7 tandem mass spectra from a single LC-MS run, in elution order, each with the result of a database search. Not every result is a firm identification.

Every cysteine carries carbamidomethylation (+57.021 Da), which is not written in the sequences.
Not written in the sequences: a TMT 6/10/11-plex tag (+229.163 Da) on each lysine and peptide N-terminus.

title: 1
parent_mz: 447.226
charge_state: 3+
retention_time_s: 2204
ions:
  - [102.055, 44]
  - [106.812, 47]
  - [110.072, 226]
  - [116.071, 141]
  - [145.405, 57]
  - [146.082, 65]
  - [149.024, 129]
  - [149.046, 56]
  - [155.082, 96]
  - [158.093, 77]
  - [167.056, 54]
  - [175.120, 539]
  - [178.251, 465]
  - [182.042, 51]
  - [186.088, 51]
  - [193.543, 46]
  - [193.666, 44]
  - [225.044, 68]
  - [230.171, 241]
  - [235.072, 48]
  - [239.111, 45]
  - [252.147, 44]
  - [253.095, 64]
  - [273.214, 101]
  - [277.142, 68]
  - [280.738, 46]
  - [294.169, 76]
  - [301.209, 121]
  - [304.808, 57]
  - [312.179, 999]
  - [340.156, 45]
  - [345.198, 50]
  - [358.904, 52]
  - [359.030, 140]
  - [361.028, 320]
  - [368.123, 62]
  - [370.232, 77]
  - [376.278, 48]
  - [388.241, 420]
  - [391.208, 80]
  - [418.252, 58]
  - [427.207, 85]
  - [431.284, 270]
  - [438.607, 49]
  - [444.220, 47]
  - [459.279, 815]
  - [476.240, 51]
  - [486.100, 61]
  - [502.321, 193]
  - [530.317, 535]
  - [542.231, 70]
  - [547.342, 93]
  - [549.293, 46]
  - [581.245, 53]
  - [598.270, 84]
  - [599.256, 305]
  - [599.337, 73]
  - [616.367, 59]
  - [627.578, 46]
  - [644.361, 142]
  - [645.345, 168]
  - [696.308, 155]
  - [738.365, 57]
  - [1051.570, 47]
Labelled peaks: 110.072 = imm H; 155.082 = int PG; 158.093 = y1-17; 175.120 = y1; 186.088 = int AN; 230.171 = whole tag; 253.095 = int DH; 273.214 = a1; 294.169 = y2-18; 301.209 = b1; 312.179 = y2; 368.123 = int N(+0.98)DH; 370.232 = b2-18; 388.241 = b2; 427.207 = y3; 431.284 = a3; 459.279 = b3; 502.321 = a4; 530.317 = b4; 542.231 = y4; 581.245 = y5-18; 599.256 = y5; 616.367 = a5; 644.361 = b5; 696.308 = y6
Peptide: ASAANPGN(+0.98)DHR
ID confidence: almost certain, 98%
Lower-ranked matches: n/a
Explained intensity: 65%; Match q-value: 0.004

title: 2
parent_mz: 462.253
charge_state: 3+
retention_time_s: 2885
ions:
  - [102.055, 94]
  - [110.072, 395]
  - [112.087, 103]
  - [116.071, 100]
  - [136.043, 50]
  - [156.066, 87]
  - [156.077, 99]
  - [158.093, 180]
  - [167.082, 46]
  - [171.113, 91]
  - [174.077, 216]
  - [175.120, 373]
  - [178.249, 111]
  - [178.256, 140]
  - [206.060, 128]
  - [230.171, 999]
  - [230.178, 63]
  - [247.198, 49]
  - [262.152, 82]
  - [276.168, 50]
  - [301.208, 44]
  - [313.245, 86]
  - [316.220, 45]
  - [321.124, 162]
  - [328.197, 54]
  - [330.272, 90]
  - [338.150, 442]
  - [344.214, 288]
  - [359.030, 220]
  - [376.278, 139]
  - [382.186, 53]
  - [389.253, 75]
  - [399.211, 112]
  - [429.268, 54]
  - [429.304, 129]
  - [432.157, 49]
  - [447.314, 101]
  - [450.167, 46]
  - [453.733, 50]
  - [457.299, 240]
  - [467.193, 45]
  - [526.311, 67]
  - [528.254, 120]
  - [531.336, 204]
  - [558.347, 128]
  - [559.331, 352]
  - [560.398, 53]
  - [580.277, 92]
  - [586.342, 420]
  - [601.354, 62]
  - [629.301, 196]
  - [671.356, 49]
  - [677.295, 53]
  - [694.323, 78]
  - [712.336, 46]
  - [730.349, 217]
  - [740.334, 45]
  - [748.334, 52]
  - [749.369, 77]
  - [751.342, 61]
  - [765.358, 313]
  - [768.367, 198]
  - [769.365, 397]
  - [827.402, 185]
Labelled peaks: 102.055 = imm E; 110.072 = imm H; 112.087 = imm R-17; 158.093 = y1-17; 175.120 = y1; 230.171 = whole tag; 276.168 = y2; 389.253 = y3; 526.311 = y4; 601.354 = b4
Peptide: VSGQEEHITR
ID confidence: more likely than not, 70%
Lower-ranked matches: n/a

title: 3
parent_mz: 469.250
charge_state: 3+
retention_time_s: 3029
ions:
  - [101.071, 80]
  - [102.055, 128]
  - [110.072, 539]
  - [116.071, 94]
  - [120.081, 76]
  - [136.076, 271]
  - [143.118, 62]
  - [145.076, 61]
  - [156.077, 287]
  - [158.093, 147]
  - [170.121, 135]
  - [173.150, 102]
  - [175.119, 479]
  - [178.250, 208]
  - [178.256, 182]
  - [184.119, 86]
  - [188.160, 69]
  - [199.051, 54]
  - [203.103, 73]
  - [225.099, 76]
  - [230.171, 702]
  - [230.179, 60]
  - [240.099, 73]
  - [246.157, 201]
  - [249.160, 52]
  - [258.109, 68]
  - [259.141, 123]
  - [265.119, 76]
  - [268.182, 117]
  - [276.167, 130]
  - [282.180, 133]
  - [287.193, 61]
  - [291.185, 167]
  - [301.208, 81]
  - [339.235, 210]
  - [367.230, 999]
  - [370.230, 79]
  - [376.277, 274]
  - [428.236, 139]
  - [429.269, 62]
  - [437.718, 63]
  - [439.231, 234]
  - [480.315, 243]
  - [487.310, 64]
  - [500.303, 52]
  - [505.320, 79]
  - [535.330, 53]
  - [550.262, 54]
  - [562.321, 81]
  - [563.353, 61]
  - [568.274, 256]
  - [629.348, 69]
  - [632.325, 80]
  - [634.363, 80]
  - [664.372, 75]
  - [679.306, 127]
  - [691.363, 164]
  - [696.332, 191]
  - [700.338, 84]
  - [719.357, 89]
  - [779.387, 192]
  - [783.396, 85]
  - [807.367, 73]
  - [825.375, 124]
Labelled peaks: 101.071 = imm Q; 102.055 = imm E; 110.072 = imm H; 136.076 = imm Y; 158.093 = y1-17; 175.119 = y1; 184.119 = b1^2; 230.171 = whole tag; 240.099 = int EQ-18; 258.109 = int EQ; 259.141 = y2-17; 265.119 = int YT; 276.167 = y2; 282.180 = b3-18^2; 291.185 = b3^2; 339.235 = a1; 367.230 = b1; 439.231 = y3; 480.315 = b2; 550.262 = y4-18; 563.353 = b3-18; 568.274 = y4; 679.306 = y5-17; 696.332 = y5; 807.367 = y6-18; 825.375 = y6
Peptide: HLTEQEYTR
ID confidence: almost certain, 99%
Lower-ranked matches: n/a
Explained intensity: 60%; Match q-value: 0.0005

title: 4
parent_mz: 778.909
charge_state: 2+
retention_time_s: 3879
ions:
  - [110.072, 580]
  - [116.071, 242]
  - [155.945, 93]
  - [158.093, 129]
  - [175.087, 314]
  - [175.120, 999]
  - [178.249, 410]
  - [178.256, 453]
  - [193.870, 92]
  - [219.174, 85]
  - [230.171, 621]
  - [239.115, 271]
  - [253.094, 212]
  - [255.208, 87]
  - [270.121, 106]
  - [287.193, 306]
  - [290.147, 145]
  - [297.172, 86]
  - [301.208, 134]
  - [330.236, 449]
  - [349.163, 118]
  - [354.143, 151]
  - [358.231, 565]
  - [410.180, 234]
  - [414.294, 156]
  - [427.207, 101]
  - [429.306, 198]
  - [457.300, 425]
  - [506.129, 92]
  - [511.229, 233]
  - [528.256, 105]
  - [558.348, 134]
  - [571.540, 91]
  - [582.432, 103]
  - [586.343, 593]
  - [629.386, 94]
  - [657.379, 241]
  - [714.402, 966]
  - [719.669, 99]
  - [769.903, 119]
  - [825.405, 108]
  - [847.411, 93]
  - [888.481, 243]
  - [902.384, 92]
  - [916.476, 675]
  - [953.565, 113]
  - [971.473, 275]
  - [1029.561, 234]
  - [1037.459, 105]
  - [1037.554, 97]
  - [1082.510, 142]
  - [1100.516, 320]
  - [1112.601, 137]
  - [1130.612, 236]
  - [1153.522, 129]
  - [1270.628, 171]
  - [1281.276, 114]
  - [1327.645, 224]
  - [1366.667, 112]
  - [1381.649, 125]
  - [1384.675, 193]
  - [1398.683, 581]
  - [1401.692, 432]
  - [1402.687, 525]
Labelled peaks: 110.072 = imm H; 158.093 = y1-17; 175.120 = y1; 230.171 = whole tag; 239.115 = int TH; 253.094 = int HD; 287.193 = b1; 290.147 = y2; 330.236 = a2; 354.143 = int THD; 358.231 = b2; 410.180 = y3-17; 427.207 = y3; 429.306 = a3; 457.300 = b3; 511.229 = y4-17; 528.256 = y4; 558.348 = a4; 586.343 = b4; 629.386 = a5; 657.379 = b5; 714.402 = b6; 769.903 = prec-18^2; 825.405 = y6-18; 888.481 = a7; 916.476 = b7; 971.473 = y8; 1029.561 = b8; 1082.510 = y9-18; 1100.516 = y9; 1112.601 = b9-18; 1130.612 = b9; 1270.628 = y11
Peptide: GAVEAGW(+15.99)ITHDR
ID confidence: highly likely, 90%
Lower-ranked matches: n/a
Explained intensity: 65%; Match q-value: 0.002

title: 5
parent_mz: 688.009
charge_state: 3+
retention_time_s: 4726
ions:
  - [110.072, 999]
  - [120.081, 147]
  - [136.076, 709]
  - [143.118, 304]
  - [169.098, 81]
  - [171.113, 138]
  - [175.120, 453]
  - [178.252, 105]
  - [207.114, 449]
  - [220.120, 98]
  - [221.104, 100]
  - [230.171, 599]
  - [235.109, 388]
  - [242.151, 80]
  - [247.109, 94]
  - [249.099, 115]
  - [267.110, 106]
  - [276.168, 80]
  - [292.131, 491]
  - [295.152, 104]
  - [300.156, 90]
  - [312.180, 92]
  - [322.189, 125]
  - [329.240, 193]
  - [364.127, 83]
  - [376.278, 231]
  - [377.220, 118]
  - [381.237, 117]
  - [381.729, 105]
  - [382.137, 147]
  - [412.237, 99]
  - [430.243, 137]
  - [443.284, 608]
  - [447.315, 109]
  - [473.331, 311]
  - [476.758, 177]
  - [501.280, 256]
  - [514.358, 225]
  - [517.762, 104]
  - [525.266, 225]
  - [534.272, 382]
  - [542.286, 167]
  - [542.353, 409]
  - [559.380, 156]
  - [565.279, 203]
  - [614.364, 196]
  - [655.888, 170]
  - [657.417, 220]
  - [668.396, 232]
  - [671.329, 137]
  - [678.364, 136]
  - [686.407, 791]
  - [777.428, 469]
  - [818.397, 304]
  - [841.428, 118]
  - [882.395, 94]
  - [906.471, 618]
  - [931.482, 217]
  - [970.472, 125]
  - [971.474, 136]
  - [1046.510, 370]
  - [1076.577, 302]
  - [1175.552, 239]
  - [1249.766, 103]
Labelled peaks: none
Peptide: unassigned

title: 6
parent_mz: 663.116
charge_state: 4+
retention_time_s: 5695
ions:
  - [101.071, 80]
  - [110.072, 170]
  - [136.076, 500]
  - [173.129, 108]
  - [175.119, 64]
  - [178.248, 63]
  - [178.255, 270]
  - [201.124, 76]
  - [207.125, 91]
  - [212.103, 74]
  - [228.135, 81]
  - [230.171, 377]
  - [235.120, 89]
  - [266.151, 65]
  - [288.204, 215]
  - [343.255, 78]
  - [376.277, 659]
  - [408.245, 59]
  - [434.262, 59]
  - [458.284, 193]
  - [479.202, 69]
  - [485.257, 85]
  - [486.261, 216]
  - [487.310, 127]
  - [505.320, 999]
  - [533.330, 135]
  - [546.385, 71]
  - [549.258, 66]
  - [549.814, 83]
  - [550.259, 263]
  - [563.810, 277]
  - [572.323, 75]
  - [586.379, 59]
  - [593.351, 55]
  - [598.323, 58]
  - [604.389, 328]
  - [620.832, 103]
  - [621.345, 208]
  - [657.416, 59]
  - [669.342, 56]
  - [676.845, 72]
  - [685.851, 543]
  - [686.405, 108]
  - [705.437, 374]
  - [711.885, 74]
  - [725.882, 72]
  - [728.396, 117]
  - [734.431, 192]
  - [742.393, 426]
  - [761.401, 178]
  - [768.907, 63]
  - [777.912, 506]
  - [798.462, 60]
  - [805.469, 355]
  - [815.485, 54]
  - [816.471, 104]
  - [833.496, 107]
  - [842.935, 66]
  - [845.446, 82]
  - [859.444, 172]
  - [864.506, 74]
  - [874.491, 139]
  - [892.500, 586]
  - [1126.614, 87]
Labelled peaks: none
Peptide: no confident match

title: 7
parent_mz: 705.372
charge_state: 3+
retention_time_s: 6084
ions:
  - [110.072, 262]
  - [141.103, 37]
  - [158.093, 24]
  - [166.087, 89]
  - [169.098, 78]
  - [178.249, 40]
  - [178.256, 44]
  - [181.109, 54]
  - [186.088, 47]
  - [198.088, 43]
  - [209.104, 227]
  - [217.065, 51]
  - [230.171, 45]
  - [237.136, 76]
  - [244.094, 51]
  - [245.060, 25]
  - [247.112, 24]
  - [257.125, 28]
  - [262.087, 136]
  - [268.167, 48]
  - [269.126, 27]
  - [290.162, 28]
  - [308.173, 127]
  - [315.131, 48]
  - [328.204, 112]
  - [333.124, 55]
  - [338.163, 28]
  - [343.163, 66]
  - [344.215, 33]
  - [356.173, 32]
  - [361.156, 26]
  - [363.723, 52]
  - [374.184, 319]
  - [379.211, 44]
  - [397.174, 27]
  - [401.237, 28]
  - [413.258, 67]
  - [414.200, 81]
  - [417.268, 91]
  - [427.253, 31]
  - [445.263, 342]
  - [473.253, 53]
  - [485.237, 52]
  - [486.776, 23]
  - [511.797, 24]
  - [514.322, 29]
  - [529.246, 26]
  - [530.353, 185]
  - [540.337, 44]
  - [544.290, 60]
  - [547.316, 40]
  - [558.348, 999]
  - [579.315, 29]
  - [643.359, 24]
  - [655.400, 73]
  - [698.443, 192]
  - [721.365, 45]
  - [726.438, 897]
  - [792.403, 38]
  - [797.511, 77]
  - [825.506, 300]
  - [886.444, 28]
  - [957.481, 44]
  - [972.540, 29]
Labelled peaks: 110.072 = imm H; 141.103 = int PA-28; 158.093 = int NA-28; 166.087 = y1; 169.098 = int PA; 181.109 = int HA-28; 186.088 = int NA; 209.104 = int HA; 230.171 = whole tag; 237.136 = int VH; 244.094 = int NE; 247.112 = int VM(+15.99); 257.125 = int NAA; 262.087 = int M(+15.99)N; 268.167 = int PAV; 308.173 = int AVH; 315.131 = int ANE; 333.124 = int M(+15.99)NA; 343.163 = int NEV; 344.215 = b2; 356.173 = y3-18; 361.156 = int VM(+15.99)N; 374.184 = y3; 379.211 = int AVHA; 414.200 = int ANEV; 417.268 = a3; 427.253 = b3-18; 445.263 = b3; 473.253 = y4; 529.246 = int PAVM(+15.99)N; 530.353 = a4; 540.337 = b4-18; 544.290 = y5; 558.348 = b4; 643.359 = y6; 655.400 = b5; 698.443 = a6; 726.438 = b6; 797.511 = a7; 825.506 = b7; 886.444 = y8; 957.481 = y9; 972.540 = b8
Peptide: GGTLPAVM(+15.99)NAANEVAVHAF
ID confidence: almost certain, 99%
Lower-ranked matches: n/a
Explained intensity: 87%; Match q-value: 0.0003

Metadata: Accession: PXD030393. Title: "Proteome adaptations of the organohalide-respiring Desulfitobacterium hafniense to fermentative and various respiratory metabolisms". Biological source: Desulfitobacterium hafniense DCB-2. The sample: strain: DCB-2; material: cells; extract: OFF-Gel peptide fraction; fraction: 05. Proteolysis was carried out with trypsin. MS/MS on Orbitrap Fusion Lumos, fragmentation by HCD.